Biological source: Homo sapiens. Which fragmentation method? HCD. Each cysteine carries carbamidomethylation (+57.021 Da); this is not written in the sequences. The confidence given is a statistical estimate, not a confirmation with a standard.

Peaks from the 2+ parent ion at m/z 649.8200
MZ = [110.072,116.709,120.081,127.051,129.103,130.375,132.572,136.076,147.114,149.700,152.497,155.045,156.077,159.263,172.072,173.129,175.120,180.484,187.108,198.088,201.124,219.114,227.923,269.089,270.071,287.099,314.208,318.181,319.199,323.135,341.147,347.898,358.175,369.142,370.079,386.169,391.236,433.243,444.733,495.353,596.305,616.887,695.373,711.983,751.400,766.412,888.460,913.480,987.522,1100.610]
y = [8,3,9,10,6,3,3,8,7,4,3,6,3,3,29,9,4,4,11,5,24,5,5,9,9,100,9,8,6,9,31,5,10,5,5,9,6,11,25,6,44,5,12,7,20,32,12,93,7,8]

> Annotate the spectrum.
147.114 [y(1) +K] | 319.199 [y(3) +AT] | 433.243 [y(4) +N] | 596.305 [y(5) +Y] | 695.373 [y(6) +V] | 766.412 [y(7) +A] | 913.480 [y(8) +F] | 172.072 [b(2) +GN] | 287.099 [b(3) +D] | 386.169 [b(4) +V] | 129.103 [y(1)-H2O] | 155.045 [b(2)-NH3] | 269.089 [b(3)-H2O] | 270.071 [b(3)-NH3] | 369.142 [b(4)-NH3] | 358.175 [a(4)] | 219.114 [FA internal] | 318.181 [VFA internal] | 120.081 [immonium F] | 136.076 [immonium Y]

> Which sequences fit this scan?
GNDVFAVYNATK
Match confidence: firm

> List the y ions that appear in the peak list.
y1, y3, y4, y5, y6, y7 and y8.

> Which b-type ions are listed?
b2, b3 and b4.